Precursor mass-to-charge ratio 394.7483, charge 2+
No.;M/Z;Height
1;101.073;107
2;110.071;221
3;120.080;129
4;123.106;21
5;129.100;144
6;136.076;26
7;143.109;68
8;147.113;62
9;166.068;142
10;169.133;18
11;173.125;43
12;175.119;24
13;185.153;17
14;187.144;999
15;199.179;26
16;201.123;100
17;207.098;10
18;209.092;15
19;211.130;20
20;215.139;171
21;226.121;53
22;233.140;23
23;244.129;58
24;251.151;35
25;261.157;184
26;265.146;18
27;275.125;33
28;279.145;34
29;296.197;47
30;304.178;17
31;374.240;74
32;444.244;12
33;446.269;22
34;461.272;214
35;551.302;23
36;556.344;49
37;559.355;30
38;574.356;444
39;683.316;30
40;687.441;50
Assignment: TLLSLNK (confident)
Modified residues: none
Monoisotopic mass: 787.4804 Da
Mass error: +2.1 ppm
Explained intensity: 63%
Bonds covered: 6 of 6
Precursor neutral mass: 787.482 Da
Stretches of unproven order: none
Assignments:
y1+ 147.113
a2+ 187.144
int LS 201.123
b2+ 215.139
y2-NH3+ 244.129
y2+ 261.157
y3+ 374.240
y4-NH3+ 444.244
y4+ 461.272
y5-H2O+ 556.344
y5+ 574.356
y6+ 687.441

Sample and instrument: Organism: Acipenser baerii. Cleavage enzyme: trypsin. MS/MS acquired on Orbitrap Exploris 480.